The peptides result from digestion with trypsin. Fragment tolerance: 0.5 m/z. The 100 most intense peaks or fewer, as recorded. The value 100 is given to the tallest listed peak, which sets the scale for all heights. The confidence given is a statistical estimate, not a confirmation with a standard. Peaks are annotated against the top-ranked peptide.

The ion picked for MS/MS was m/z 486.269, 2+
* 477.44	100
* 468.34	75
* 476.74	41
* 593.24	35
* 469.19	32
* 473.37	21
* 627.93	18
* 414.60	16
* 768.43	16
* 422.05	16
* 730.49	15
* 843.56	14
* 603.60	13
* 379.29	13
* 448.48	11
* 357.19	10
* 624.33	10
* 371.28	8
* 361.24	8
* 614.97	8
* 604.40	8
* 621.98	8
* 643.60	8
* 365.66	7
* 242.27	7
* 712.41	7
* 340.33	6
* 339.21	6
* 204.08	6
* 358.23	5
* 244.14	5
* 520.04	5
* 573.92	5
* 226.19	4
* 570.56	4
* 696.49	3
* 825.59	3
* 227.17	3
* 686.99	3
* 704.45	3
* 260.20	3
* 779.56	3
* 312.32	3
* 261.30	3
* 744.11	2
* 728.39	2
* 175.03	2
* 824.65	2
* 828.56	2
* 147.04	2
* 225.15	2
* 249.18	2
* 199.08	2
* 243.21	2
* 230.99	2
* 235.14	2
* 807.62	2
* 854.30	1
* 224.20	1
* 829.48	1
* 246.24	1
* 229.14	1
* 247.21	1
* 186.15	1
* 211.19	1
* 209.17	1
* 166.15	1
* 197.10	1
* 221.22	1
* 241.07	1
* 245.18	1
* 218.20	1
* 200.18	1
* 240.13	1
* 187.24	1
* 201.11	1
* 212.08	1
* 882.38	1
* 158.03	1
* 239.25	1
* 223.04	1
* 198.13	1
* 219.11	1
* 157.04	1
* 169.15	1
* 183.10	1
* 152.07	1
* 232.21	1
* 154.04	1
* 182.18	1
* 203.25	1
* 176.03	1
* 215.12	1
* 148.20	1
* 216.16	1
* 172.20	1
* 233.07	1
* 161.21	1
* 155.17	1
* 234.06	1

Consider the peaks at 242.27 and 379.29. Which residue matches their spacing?
The peaks are 137.02 apart, matching histidine (H) with residue mass 137.06.

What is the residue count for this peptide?
The peptide is 8 residues long.

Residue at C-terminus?
K (lysine).

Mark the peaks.
204.08 (y2+ +GK), 593.24 (y5+ +PYE), 730.49 (y6+ +H), 843.56 (y7+ +L), 242.27 (b2+ +KL), 379.29 (b3+ +H), 768.43 (b6+ +PYE), 712.41 (y6-H2O+), 361.24 (b3-H2O+), 477.44 (precursor-H2O++)

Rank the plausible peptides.
KLHPYEGK (99%)

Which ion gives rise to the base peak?
Ion precursor-H2O++ is the peak at m/z 477.44: the whole peptide after loss of water.

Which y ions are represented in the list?
y2, y5, y6 and y7.